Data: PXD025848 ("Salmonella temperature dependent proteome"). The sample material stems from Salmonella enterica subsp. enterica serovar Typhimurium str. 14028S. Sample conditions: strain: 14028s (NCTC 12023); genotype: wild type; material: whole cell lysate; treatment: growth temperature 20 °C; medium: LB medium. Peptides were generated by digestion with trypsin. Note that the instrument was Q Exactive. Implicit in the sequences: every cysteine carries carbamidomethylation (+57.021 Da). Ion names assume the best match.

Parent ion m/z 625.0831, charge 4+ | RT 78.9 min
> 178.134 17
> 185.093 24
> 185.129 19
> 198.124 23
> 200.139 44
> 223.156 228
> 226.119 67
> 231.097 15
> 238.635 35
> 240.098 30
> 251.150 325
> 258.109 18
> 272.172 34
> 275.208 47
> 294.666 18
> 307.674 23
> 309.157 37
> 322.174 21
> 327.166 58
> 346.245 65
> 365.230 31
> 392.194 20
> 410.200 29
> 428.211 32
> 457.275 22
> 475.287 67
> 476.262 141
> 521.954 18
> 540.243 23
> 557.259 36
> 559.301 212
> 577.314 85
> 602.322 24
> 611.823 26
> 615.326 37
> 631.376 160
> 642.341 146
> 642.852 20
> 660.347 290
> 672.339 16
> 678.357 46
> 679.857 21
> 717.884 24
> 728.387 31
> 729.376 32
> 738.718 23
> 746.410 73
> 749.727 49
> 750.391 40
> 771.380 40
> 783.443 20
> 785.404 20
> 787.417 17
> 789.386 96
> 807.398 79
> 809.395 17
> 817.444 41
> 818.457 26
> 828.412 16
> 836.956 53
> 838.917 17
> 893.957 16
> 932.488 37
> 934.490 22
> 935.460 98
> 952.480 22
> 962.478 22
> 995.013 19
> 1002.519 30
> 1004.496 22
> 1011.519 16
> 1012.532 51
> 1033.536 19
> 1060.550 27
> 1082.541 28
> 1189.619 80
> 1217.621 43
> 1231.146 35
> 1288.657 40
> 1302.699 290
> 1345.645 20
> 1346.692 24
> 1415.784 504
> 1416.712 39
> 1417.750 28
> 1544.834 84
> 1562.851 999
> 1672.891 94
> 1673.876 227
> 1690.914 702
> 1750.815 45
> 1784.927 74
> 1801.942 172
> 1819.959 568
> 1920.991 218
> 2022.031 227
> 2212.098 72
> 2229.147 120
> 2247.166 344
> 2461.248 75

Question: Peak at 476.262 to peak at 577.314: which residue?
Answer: Observed 101.052, residue mass 101.048, matched to threonine (T).

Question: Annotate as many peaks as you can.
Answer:
* 275.208 = y2
* 346.245 = y3
* 475.287 = y4
* 631.376 = y6
* 746.410 = y7
* 817.444 = y8
* 1189.619 = y11
* 1302.699 = y12
* 1415.784 = y13
* 1562.851 = y14
* 1690.914 = y15
* 1819.959 = y16
* 1920.991 = y17
* 2022.031 = y18
* 1011.519 = y18 2+
* 2247.166 = y20
* 749.727 = y20 3+
* 787.417 = y21 3+
* 251.150 = b2
* 476.262 = b4
* 238.635 = b4 2+
* 577.314 = b5
* 678.357 = b6
* 807.398 = b7
* 935.460 = b8
* 1082.541 = b9
* 962.478 = b17 2+
* 457.275 = y4-H2O
* 307.674 = y6-NH3 2+
* 728.387 = y7-H2O
* 729.376 = y7-NH3
* 642.852 = y12-H2O 2+
* 1544.834 = y14-H2O
* 1672.891 = y15-H2O
* 1673.876 = y15-NH3
* 836.956 = y15-H2O 2+
* 1801.942 = y16-H2O
* 952.480 = y17-NH3 2+
* 1002.519 = y18-H2O 2+
* 2229.147 = y20-H2O
* 559.301 = b5-H2O
* 660.347 = b6-H2O
* 789.386 = b7-H2O
* 223.156 = a2
* 198.124 = internal PQ-CO
* 200.139 = internal AK
* 226.119 = internal PQ
* 231.097 = internal TE
* 240.098 = internal EQ-H2O
* 258.109 = internal EQ
* 309.157 = internal PQT-H2O
* 327.166 = internal PQT
* 428.211 = internal PQTT
* 557.259 = internal PQTTE

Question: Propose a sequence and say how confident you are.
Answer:
* HIPQTTEQFLLRSEADGVEAKK (high, 99%)

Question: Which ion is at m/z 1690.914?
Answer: m/z 1690.914: y15, the last 15 residues (QFLLRSEADGVEAKK), charge 1+.